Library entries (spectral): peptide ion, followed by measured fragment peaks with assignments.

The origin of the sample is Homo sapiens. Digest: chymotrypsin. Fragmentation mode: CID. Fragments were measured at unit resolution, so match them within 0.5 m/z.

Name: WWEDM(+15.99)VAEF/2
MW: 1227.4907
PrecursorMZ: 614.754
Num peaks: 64
201.1 67
231.1 43
277.1 211 y2-H2O
278.1 44
295.2 155 y2
296.1 25
300.2 28
366.2 148 y3
367.2 42 y3 iso1
454.2 26
465.2 105 y4
466.2 44 y4 iso1
467.9 213
468.9 37
472.5 233
502.1 55
503.2 30
518.5 39
523.5 25
532.2 229
532.8 310
534.4 43
540.4 23
541.4 25
549.4 51
550.5 43
562.3 23
567.2 24
570.3 36
571.4 30
583.1 51
592.0 32
592.8 31
597.2 102
598.0 30
600.2 36
602.9 77
603.8 37
606.1 253 parent-H2O++
606.9 43
727.3 42 y6
728.2 39
764.3 164 b5
765.2 113
766.3 23
775.5 29
776.4 32
800.7 41
801.5 36
809.0 33
863.3 332 b6
864.3 287
865.3 61
917.4 23
934.4 478 b7
935.4 372
936.4 101
1002.5 49
1045.4 26 b8-H2O
1046.4 44
1063.4 934 b8
1064.4 999
1065.4 210
1066.1 26
Conf.: almost certain, 99%

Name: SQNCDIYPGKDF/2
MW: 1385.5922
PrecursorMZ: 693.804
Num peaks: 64
281.1 20 y2
283.2 25
297.2 138
342.2 19
353.3 20
370.2 23
381.2 38
382.2 37
398.2 46
399.3 470
400.2 50
446.3 28
466.2 35 y4
499.2 19
510.3 27
511.3 20
519.3 22
523.0 40
528.3 862
529.3 122
530.2 33
540.9 374
541.6 79
548.2 31 b5
563.3 999 y5
564.2 150 y5 iso1
580.1 21
609.2 25
611.3 92 b11++
611.9 20
626.3 27
643.2 58 b6-H2O
644.2 59 b6-NH3
647.5 21
658.3 50
659.3 27
661.3 138 b6
662.5 20 b6 iso1
670.8 23
675.4 197
676.3 70
684.7 67
685.4 44
726.3 304 y6
727.3 68 y6 iso1
789.3 66
790.3 29
796.4 52
806.3 135 b7-H2O
807.3 200 b7-NH3
808.3 33 b7-NH3 iso1
810.8 25
824.3 470 b7
825.4 91 b7 iso1
839.5 34 y7
867.5 27
869.7 21
921.3 26 b8
954.5 38 y8
1057.5 24 y9
1106.5 55 b10
1171.5 91 y10
1172.5 28 y10 iso1
1183.6 58
Conf.: almost certain, 99%

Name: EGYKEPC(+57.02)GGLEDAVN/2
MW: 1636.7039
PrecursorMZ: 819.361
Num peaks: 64
442.3 115
460.3 70 b4-H2O
589.3 399 b5-H2O
590.3 135
607.3 363 b5
608.3 135 b5 iso1
659.5 342
660.3 90
683.5 386
684.4 87
686.3 76 b6-H2O
695.0 638
695.9 98
704.1 404 b6 or b13++
717.5 66
722.0 89
726.6 103 y13++
729.3 116
730.5 136
731.4 70
735.6 87
736.4 68
739.6 269
744.6 459
745.5 92
753.3 682 b14++
753.9 999
755.0 121
770.1 107
774.4 114 y8
775.4 88
788.0 185
800.2 79
801.5 186
802.3 164
810.7 308 parent-H2O++
811.5 99
846.4 120 b7-H2O
864.4 107 b7
899.4 158
900.4 88
961.6 68
962.7 87
1014.5 86 y10-NH3
1031.5 474 y10
1032.4 326 y10 iso1
1073.5 107 b10-H2O
1074.5 78
1091.5 113 b10
1092.5 109
1160.5 138 y11
1161.5 105 y11 iso1
1203.6 66 b11-NH3
1220.5 82 b11
1221.5 100
1317.6 76 b12-H2O
1335.6 73 b12
1336.6 69 b12 iso1
1378.6 81 a13
1388.6 181 b13-H2O
1389.6 209 b13-NH3
1406.6 91 b13
1407.6 71 b13 iso1
1488.7 74 b14-NH3
Conf.: almost certain, 99%

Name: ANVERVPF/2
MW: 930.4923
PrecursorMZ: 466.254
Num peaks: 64
169.2 43 b2-NH3
173.1 21
185.2 59
186.1 209 b2
213.2 59
214.2 29
240.2 31
257.2 23 a3
263.2 784 y2
264.1 71
265.2 22
266.2 29
280.2 31
285.2 124 b3
300.2 48
301.2 72
341.8 21
350.3 21
351.2 66
362.2 59 y3
364.2 37
369.5 37
373.9 99 y6++
375.3 76
376.3 21
377.2 102
381.3 50
383.8 180 b7++
397.2 32 b4-NH3
401.2 40
414.3 34 b4
416.4 31
420.3 23
421.6 28
430.7 53
431.5 32
435.0 26
443.3 27
448.5 158
449.4 23
457.1 124 parent-H2O++
457.8 480
518.3 139 y4
519.3 27 y4 iso1
543.0 23
570.3 57 b5
592.5 193
593.4 34
595.4 22
647.4 462 y5
648.4 120 y5 iso1
649.5 20
652.4 148 b6-NH3
653.3 37 b6-NH3 iso1
669.4 999 b6
670.3 189 b6 iso1
716.4 29
717.4 107
718.4 214
719.4 56
746.4 385 y6
747.4 94 y6 iso1
750.4 23
782.4 31
Conf.: almost certain, 99%